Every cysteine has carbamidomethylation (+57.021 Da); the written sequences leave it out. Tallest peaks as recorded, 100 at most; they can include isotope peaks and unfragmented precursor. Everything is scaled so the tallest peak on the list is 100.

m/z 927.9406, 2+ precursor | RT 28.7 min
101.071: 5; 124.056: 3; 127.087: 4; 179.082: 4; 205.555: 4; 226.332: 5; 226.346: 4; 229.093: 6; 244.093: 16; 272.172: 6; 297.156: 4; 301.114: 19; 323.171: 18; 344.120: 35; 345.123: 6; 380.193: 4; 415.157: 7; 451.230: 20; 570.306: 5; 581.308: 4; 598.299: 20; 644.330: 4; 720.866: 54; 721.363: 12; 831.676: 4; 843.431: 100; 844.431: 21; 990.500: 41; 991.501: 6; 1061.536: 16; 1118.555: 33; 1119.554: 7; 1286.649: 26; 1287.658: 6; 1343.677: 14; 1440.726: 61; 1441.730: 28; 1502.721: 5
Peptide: [+43.0058]-GGADAPGPAGAFPASAASSPR (fair)
Annotation: 272.172 (y2); 843.431 (y9); 990.500 (y10); 1061.536 (y11); 1118.555 (y12); 1286.649 (y14); 1343.677 (y15); 1440.726 (y16); 720.866 (y16^2); 229.093 (b3); 344.120 (b4); 415.157 (b5); 244.093 (GAD internal); 297.156 (PAGA internal); 323.171 (APGP internal); 380.193 (PGPAG internal); 451.230 (PGPAGA internal); 345.123 (b4 M+1); 721.363 (y16^2 M+1); 844.431 (y9 M+1); 991.501 (y10 M+1); 1119.554 (y12 M+1); 1287.658 (y14 M+1); 1441.730 (y16 M+1)

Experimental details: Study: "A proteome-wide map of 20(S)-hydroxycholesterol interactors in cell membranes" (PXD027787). The specimen is from Mus musculus. Protease: trypsin. The experiment used HCD for fragmentation.